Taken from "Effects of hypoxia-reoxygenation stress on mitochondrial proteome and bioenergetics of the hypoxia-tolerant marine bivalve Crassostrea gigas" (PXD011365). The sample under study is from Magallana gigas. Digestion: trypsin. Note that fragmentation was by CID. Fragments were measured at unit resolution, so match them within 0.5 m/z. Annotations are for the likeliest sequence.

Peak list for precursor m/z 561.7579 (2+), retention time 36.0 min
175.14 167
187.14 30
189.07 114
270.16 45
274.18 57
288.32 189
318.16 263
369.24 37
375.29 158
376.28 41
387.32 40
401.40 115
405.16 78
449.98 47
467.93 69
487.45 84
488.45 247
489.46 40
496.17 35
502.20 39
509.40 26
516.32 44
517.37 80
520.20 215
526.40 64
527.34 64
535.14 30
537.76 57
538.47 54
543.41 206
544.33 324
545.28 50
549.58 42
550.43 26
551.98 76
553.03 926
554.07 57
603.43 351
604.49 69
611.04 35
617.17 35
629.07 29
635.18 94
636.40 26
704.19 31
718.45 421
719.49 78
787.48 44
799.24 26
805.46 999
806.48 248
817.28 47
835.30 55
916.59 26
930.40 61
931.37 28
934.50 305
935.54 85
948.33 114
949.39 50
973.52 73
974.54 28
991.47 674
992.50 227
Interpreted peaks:
175.14,y1+
288.32,y2+
401.40,y3+
488.45,y4+
603.43,y5+
718.45,y6+
805.46,y7+
934.50,y8+
991.47,y9+
189.07,b2+
318.16,b3+
405.16,b4+
520.20,b5+
635.18,b6+
835.30,b8+
948.33,b9+
270.16,y2-H2O+
787.48,y7-H2O+
973.52,y9-H2O+
487.45,y9-H2O++
387.32,b4-H2O+
502.20,b5-H2O+
617.17,b6-H2O+
704.19,b7-H2O+
817.28,b8-H2O+
930.40,b9-H2O+
553.03,parent-H2O++
489.46,y4+ iso1
604.49,y5+ iso1
719.49,y6+ iso1
806.48,y7+ iso1
931.37,b9-H2O+ iso1
935.54,y8+ iso1
949.39,b9+ iso1
992.50,y9+ iso1
Rank 1: MGESDDSLIR
How sure: very strong
Modified residues: none
Molecular formula: C44H75N13O19S
Precursor mass error: -0.9 ppm
Explained intensity: 78%
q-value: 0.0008
Neutral mass: 1121.501 Da